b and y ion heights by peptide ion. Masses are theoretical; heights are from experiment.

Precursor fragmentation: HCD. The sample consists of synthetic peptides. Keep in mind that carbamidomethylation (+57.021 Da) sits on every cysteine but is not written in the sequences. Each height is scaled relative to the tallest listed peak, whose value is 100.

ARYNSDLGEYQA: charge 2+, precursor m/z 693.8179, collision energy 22
218.114	57	y2
381.177	38	y3
391.209	4	b3
503.733	23	b9^2
505.252	2	b4
567.241	10	y5
585.265	34	b10^2
592.284	4	b5
649.294	71	b11^2
680.325	6	y6
707.311	16	b6
820.395	35	b7
877.416	13	b8
996.427	2	y9
1006.459	100	b9
1169.522	64	b10

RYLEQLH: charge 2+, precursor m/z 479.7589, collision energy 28
156.077	100	y1
269.161	11	y2
281.653	1	b4^2
345.682	2	b5^2
397.219	2	y3
433.256	5	b3
526.262	1	y4
562.298	17	b4
639.346	1	y5
690.357	41	b5
802.409	2	y6
803.441	74	b6

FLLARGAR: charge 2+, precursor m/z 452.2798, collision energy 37
175.119	78	y1
230.143	2	y4^2
246.156	5	y2
261.160	100	b2
265.662	10	y5^2
303.178	39	y3
322.204	27	y6^2
374.244	5	b3
378.746	37	y7^2
530.316	15	y5
601.382	41	b5
643.400	24	y6
658.404	7	b6
729.441	15	b7
756.484	7	y7

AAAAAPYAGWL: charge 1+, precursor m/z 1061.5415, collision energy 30
143.081	6	b2
214.119	25	b3
285.156	52	b4
318.181	10	y2
356.193	37	b5
375.203	8	y3
446.240	20	y4
453.246	9	b6
609.303	5	y5
616.309	24	b7
687.346	8	b8
706.356	100	y6
744.367	9	b9
777.393	13	y7

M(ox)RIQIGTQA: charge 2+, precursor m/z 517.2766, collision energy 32
218.114	30	y2
273.147	24	b4^2
304.144	9	b2
319.161	7	y3
329.689	9	b5^2
358.200	8	b6^2
376.183	3	y4
408.723	23	b7^2
417.228	11	b3
489.267	3	y5
545.286	100	b4
658.370	76	b5
715.392	66	b6
816.440	57	b7
944.498	5	b8

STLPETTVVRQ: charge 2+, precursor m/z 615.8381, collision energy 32
147.076	11	y1
189.087	10	b2
303.178	8	y2
402.246	7	y3
465.256	47	y8^2
501.314	7	y4
521.798	7	y9^2
602.362	14	y5
703.410	39	y6
832.452	20	y7
929.505	100	y8
1042.589	5	y9

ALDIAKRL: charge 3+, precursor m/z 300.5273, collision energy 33
185.128	10	b2
244.171	6	y4^2
288.203	7	y2
300.155	2	b3
300.713	6	y5^2
358.227	6	y6^2
416.298	18	y3
487.335	100	y4
600.419	25	y5
715.446	23	y6